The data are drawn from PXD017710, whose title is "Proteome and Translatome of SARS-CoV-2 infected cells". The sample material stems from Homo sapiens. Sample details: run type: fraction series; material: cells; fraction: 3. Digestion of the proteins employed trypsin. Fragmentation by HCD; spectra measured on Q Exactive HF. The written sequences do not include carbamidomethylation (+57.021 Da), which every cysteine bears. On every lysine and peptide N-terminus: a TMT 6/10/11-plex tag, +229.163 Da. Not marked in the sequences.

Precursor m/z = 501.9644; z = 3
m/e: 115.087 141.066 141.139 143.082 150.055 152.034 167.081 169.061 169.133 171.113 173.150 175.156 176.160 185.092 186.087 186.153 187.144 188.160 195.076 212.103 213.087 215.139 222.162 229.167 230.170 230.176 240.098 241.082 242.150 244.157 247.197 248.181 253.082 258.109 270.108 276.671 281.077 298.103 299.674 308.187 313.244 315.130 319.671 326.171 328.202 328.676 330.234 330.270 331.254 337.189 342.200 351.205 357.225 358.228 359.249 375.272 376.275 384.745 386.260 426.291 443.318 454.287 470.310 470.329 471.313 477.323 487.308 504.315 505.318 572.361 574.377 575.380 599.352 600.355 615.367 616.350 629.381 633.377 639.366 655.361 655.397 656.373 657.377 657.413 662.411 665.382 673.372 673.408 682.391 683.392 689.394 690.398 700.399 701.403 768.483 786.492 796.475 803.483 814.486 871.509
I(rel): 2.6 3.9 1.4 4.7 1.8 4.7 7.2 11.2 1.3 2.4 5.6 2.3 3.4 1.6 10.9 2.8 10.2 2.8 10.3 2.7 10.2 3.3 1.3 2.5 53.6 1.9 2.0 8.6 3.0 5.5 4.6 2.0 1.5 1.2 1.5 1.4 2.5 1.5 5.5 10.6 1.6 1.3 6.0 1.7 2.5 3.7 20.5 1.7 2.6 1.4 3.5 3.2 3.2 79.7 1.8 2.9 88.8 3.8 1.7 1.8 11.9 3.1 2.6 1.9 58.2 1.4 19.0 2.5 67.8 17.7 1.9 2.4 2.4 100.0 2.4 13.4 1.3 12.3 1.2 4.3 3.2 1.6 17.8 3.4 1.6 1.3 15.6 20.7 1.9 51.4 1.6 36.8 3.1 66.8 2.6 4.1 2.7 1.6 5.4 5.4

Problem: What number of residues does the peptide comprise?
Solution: It contains 9 residues.

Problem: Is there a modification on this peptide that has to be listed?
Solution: No reportable modification.

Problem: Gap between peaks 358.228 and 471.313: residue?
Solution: The step is 113.085; leucine or isoleucine (L/I) has residue mass 113.084 and matches it.

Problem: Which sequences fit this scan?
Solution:
1. QLETLGQEK 99%

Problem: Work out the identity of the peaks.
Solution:
376.275  y1
505.318  y2
633.377  y3
690.398  y4
803.483  y5
358.228  b1
471.313  b2
600.355  b3
701.403  b4
814.486  b5
871.509  b6
359.249  y1-17
487.308  y2-18
244.157  y2-18(2+)
615.367  y3-18
616.350  y3-17
308.187  y3-18(2+)
673.372  y4-17
337.189  y4-17(2+)
454.287  b2-17
683.392  b4-18
796.475  b5-18
330.234  a1
443.318  a2
572.361  a3
673.408  a4
786.492  a5
171.113  LG internal
186.087  GQ internal
187.144  TL-28 internal
215.139  TL internal
240.098  QE-18 internal
258.109  QE internal
315.130  GQE internal
230.170  tag ion